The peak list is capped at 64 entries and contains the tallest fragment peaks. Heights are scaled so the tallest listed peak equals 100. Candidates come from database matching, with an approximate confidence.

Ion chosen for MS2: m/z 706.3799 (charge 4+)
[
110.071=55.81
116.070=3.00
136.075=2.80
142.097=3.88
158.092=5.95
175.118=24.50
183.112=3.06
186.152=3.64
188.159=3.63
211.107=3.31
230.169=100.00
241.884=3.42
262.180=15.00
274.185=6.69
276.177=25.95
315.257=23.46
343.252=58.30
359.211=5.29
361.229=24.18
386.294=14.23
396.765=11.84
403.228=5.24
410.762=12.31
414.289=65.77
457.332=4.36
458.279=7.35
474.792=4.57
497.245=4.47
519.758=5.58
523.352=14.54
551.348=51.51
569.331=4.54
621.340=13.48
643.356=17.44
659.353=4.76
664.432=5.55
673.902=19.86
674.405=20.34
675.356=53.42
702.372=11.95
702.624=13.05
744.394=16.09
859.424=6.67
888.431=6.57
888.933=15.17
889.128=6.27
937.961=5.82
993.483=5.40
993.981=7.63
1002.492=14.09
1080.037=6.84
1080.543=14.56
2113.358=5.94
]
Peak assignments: 175.118 is y1 +R; 274.185 is y2 +V; 403.228 is y3 +E; 744.394 is y6 +NNL; 859.424 is y7 +D; 888.431 is y13^2+; 937.961 is y14^2+ +V; 1080.037 is y17^2+ +GVQ; 343.252 is b1 +(tmt)-L; 414.289 is b2 +A; 551.348 is b3 +H; 276.177 is b3^2+; 664.432 is b4 +L; 361.229 is b5^2+ +G; 410.762 is b6^2+ +V; 474.792 is b7^2+ +Q; 569.331 is b12^3+; 158.092 is y1-17; 993.483 is y15-17^2+; 315.257 is a1; 386.294 is a2; 523.352 is a3; 457.332 is int. VK(tmt); 659.353 is int. K(tmt)GED; 110.071 is imm. H; 230.169 is whole tag; 993.981 is y15-17^2+ 13C; 1080.543 is y17^2+ 13C
Proposed sequence: (tmt)-LAHLGVQVK(tmt)GEDEEDNNLEVR [high]
Modifications: a TMT 6/10/11-plex tag on the N-terminus and a TMT 6/10/11-plex tag on K9
Chemical formula: C115[13C]8H202N32[15N]2O41
Theoretical neutral mass: 2821.4976 Da
Explained intensity: 69%
Protein: Dolichyl-diphosphooligosaccharide--protein glycosyltransferase subunit 1 (Rpn1, P07153)
Location: 79-99
Protein's organism: Rattus norvegicus
Observed mass: 2821.490 Da
Residues the ladder does not order: K9-D12, N16-L18

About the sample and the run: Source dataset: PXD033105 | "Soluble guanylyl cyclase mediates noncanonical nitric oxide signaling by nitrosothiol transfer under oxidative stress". The study covers Mus musculus and Rattus norvegicus. Proteins digested with trypsin, TMT 10-plex labelled, pooled, high-pH RP fractionated; biotinylated (formerly S-nitrosated) peptides enriched by avidin affinity; nano-LC C18 on Orbitrap, data-dependent CID MS/MS. Digestion: trypsin. Instrument for these spectra: Q Exactive HF.